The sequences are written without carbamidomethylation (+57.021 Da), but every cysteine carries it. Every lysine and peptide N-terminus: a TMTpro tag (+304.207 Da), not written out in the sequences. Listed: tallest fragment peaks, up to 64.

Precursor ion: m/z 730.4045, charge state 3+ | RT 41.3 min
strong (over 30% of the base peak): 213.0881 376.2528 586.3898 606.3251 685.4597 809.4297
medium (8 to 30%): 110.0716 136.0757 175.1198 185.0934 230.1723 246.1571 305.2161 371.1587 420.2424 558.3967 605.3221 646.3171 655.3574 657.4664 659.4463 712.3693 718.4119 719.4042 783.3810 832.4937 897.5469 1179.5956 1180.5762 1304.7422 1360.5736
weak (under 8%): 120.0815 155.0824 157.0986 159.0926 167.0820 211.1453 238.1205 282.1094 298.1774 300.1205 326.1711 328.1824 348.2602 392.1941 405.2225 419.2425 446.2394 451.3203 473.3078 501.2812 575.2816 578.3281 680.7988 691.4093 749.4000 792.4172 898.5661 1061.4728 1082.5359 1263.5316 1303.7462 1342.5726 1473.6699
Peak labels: 175.12 [y1+]; 501.28 [y5+]; 655.36 [y7+]; 328.18 [y7++]; 712.37 [y8+]; 809.43 [y9+]; 405.22 [y9++]; 1082.54 [y12+]; 1179.60 [y13+]; 605.32 [y19+++]; 376.25 [b1+]; 473.31 [b2+]; 586.39 [b3+]; 685.46 [b4+]; 897.55 [b6+]; 792.42 [y9-NH3+]; 348.26 [a1+]; 558.40 [a3+]; 657.47 [a4+]; 155.08 [int PG]; 157.10 [int PS-CO]; 167.08 [int PS-H2O]; 185.09 [int PS]; 211.15 [int PL]; 213.09 [int PD]; 298.18 [int IPS]; 326.17 [int PDI]; 371.16 [int PSAD]; 305.22 [tag ion]
Interpretation: APLVPDIPSADPGPGPAASR (99%)
Mods: only the fixed ones | Error: +4.7 ppm | Bonds covered: 12 of 19 | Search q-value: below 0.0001 | Measured neutral mass: 2188.192 Da
Probably co-isolated: DWILPSDYDHAEAEAR/3 at m/z 731.36, with 246.16 [y2+]; 446.24 [y4+]; 575.28 [y5+]; 606.33 [b2+]; 646.32 [y6+]; 783.38 [y7+]; 832.49 [b4+]; 1061.47 [y9+]; 1263.53 [y11+]; 1473.67 [y13+]

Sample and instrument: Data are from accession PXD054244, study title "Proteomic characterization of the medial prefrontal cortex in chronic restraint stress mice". The biological source of the sample is Mus musculus. Conditions of this sample: material: medial prefrontal cortex. The sample was digested using trypsin. Measurements were performed with Orbitrap Fusion Lumos as the instrument.